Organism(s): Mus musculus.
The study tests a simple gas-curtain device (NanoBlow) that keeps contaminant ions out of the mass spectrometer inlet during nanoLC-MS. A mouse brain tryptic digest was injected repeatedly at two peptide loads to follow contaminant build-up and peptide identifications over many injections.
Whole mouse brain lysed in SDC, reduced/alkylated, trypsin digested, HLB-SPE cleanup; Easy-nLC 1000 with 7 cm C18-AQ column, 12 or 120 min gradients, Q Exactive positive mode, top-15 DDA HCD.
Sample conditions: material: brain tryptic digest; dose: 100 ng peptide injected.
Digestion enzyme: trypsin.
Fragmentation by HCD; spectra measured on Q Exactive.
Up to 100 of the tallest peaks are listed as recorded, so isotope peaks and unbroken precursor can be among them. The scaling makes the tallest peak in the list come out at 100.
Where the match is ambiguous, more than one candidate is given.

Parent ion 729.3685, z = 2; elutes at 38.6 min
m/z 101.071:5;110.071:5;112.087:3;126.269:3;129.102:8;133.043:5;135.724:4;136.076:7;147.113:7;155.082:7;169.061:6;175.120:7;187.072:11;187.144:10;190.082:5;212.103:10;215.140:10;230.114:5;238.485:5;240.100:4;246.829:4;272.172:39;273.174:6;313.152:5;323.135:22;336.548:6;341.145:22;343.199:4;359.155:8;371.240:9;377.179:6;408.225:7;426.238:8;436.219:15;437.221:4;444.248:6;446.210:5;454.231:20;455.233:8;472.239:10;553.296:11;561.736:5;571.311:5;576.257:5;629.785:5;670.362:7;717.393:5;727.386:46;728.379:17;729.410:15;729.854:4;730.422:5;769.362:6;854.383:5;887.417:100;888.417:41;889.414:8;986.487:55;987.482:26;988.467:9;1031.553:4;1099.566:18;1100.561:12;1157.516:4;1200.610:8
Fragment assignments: 101.071 (immonium Q) | 112.087 (immonium R-NH3) | 133.043 (immonium C(cam)) | 169.061 (b2-H2O) | 175.120 (y1) | 187.072 (b2) | 187.144 (int TL-CO) | 215.140 (int TL) | 230.114 (a3) | 240.100 (b3-H2O) | 272.172 (y2) | 273.174 (y2+i) | 341.145 (b4-H2O) | 343.199 (int GATL) | 359.155 (b4) | 371.240 (y3) | 444.248 (a5) | 454.231 (b5-H2O) | 455.233 (b5-H2O+i) | 472.239 (b5) | 553.296 (b6-H2O) | 571.311 (b6) | 670.362 (y6) | 727.386 (y7) | 887.417 (y8) | 888.417 (y8+i) | 889.414 (y8+2i) | 986.487 (y9) | 987.482 (y9+i) | 1099.566 (y10) | 1100.561 (y10+i) | 1200.610 (y11)
Top candidate: EGATLVC[Carbamidomethyl]GGNQVPR
Probability: 0.99
PTMs: carbamidomethylation on C7
Theoretical neutral mass: 1456.7093 Da
Intensity explained: 70%
Bond coverage: 10 of 13
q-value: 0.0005
Protein match: Cytosolic 10-formyltetrahydrofolate dehydrogenase (Aldh1l1, Q8R0Y6)
Neutral mass: 1456.722 Da